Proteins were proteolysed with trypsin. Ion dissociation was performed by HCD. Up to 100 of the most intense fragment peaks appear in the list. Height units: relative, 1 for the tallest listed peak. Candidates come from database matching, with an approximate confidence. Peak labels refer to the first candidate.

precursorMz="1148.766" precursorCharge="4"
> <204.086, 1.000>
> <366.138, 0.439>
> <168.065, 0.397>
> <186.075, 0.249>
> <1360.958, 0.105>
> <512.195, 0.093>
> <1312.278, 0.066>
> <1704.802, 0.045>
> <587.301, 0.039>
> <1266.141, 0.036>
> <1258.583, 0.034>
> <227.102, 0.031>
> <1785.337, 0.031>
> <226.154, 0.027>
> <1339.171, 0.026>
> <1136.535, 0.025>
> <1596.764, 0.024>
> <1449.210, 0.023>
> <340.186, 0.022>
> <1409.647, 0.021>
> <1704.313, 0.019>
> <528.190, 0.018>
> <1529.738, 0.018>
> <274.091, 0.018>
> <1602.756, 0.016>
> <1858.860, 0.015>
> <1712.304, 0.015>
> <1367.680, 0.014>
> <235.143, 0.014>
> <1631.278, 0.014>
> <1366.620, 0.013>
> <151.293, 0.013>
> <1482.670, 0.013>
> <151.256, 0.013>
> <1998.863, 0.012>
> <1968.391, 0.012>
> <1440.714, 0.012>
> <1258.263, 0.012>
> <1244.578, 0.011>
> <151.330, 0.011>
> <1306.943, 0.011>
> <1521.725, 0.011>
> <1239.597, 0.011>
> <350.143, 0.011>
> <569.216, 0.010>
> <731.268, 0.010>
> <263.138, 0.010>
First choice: not identified
Measured neutral mass: 4591.035 Da